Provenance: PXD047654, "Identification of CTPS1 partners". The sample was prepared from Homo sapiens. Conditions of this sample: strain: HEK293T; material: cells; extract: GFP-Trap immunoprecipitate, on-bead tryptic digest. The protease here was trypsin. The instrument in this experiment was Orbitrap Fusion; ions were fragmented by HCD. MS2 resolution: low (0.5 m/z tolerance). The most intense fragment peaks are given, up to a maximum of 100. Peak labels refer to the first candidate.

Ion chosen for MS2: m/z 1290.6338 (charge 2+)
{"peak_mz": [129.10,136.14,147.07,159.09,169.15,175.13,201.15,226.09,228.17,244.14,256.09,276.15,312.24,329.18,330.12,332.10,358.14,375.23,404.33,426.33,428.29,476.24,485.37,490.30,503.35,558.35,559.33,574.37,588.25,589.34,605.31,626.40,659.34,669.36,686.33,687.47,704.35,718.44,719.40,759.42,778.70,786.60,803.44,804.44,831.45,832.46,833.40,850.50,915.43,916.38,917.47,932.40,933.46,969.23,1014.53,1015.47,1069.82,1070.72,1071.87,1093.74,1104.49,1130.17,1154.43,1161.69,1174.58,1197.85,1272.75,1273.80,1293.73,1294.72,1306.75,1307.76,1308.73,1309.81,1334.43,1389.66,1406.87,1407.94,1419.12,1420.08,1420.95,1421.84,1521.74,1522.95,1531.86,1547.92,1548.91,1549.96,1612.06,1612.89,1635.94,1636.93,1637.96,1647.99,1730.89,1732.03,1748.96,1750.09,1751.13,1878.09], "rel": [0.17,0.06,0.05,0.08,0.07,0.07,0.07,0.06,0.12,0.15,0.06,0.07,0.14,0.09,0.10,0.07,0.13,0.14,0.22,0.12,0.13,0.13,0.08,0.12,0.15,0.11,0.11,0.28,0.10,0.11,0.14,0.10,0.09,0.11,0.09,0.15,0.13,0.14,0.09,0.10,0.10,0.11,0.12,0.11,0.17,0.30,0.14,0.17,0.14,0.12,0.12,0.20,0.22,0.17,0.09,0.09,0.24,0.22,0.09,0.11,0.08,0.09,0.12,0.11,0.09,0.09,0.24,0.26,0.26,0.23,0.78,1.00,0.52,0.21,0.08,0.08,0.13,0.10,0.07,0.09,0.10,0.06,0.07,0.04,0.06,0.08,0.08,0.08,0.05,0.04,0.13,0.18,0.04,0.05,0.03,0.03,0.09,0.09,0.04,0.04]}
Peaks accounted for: 147.07 is y1+; 375.23 is y3+; 476.24 is y4+; 589.34 is y5+; 605.31 is y11++; 1306.75 is y12+; 1647.99 is y15+; 1748.96 is y16+; 244.14 is b2+; 358.14 is b3+; 669.36 is b6+; 832.46 is b7+; 933.46 is b8+; 1161.69 is b10+; 129.10 is y1-H2O+; 1531.86 is y14-NH3+; 1730.89 is y16-H2O+; 226.09 is b2-H2O+; 915.43 is b8-H2O+; 1014.53 is b9-H2O+; 1015.47 is b9-NH3+; 330.12 is a3+; 136.14 is immonium Y; 833.40 is b7+ isotope; 1750.09 is y16+ isotope
Best candidate: NENPVDYTVQ(+0.98)IPPSTTYAITPMK (90%)
Calculated mass: 2579.2465 Da
Cleavages seen: 12 of 22
Organism: Homo sapiens
Observed mass: 2579.253 Da